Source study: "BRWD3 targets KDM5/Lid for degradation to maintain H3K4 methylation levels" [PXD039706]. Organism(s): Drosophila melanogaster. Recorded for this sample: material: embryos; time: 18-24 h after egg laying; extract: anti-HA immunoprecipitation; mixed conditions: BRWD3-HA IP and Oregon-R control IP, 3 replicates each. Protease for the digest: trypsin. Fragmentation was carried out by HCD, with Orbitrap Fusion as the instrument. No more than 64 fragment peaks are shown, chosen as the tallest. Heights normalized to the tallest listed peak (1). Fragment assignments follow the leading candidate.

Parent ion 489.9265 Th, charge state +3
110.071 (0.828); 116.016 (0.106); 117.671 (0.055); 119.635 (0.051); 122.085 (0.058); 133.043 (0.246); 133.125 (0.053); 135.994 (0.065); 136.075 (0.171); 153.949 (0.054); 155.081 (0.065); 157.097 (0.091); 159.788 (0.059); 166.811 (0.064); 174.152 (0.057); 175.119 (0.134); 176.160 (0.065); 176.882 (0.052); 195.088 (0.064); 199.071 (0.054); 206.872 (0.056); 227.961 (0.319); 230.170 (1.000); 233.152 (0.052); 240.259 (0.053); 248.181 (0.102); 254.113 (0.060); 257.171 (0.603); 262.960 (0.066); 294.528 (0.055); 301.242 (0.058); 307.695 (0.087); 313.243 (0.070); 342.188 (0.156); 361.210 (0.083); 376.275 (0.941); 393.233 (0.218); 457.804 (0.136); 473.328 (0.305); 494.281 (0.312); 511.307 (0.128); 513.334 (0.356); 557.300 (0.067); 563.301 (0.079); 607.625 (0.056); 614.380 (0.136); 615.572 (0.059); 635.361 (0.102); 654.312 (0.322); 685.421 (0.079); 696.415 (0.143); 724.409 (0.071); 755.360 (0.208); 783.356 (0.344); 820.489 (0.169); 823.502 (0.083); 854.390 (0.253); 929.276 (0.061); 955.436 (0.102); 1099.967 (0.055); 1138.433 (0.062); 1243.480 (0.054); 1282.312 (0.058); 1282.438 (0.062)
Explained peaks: 376.275 is y1 +K[TMT6plex]; 513.334 is y2 +H; 257.171 is y2++; 614.380 is y3 +T; 307.695 is y3++; 685.421 is y4 +A; 393.233 is b1 +[TMT6plex]-Y; 494.281 is b2 +T; 654.312 is b3 +C[Carbamidomethyl]; 783.356 is b4 +E; 854.390 is b5 +A; 955.436 is b6 +T; 755.360 is a4; 110.071 is immonium H; 133.043 is immonium C(cam); 136.075 is immonium Y; 230.170 is cleaved tag
Candidate: [TMT6plex]-YTC[Carbamidomethyl]EATHK[TMT6plex]
Match probability: 0.99
PTMs: a TMT 6/10/11-plex tag on the N-terminus, carbamidomethylation on C3 and a TMT 6/10/11-plex tag on K8; Calculated mass: 1466.7593 Da; Mass error: -1.1 ppm; Explained intensity: 61%; Bond coverage: 7 of 7; Specificity: one end was not made by the enzyme